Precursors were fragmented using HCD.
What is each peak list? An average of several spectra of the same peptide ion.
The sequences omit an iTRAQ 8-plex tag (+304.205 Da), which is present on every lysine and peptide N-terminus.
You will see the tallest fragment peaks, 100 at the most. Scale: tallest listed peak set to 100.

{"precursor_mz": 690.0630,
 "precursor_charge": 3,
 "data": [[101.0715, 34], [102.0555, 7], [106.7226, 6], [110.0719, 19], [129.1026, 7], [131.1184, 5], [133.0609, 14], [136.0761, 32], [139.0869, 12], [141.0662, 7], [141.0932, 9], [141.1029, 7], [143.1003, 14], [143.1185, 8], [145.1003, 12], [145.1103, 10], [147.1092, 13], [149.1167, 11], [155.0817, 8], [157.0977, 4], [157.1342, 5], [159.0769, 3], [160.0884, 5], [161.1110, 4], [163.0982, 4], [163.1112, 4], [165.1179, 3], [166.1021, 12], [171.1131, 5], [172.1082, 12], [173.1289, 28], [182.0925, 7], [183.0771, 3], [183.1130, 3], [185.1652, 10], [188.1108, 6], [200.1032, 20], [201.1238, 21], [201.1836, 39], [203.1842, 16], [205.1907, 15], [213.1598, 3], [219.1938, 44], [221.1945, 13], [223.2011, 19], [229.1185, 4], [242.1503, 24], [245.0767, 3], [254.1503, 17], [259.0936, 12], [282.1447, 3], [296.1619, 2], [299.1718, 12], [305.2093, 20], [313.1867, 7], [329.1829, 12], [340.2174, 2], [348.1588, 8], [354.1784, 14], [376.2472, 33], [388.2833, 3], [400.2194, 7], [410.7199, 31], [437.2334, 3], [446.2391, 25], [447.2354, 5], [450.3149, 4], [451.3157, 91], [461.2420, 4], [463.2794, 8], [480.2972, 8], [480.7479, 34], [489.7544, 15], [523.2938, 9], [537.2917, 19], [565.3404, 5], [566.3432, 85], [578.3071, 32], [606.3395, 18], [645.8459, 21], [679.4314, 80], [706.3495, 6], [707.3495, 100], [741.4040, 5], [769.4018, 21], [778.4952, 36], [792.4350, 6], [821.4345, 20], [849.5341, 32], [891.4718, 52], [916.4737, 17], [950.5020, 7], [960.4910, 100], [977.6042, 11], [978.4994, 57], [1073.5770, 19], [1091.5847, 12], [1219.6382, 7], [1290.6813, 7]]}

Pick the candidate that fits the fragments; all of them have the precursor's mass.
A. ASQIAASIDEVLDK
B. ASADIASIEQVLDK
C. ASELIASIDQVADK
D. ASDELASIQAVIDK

Candidate D. b and y ions matched in the spectrum: 8 for A, 8 for B, 4 for C and 16 for D.

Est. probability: 99%
Fragment annotation: 707.3495 is b4, 960.4910 is b7-H2O, 451.3157 is y1, 566.3432 is y2, 679.4314 is y3, 978.4994 is b7, 891.4718 is b6, 778.4952 is y4, 101.0715 is immonium Q, 376.2472 is b1, 578.3071 is b3, 849.5341 is y5, 173.1289 is int SI-CO, 242.1503 is int IQ, 201.1238 is int SI, 200.1032 is int QA, 305.2093 is whole tag, 1073.5770 is b8-H2O, 329.1829 is int SIQ, 299.1718 is int QAV, 1091.5847 is b8, 172.1082 is int QA-CO, 977.6042 is y6, 185.1652 is int VI-CO, 143.1185 is int AV-CO, 463.2794 is b2, 480.2972 is y6-H2O²⁺, 313.1867 is int IQA, 102.0555 is immonium E, 141.0662 is int AS-H2O, 1219.6382 is b9, 1290.6813 is b10, 950.5020 is a7, 400.2194 is int ASIQ, 171.1131 is int AV, 229.1185 is int ID, 213.1598 is int VI, 159.0769 is int AS, 245.0767 is int DE, 183.1130 is int SI-H2O, 340.2174 is y3²⁺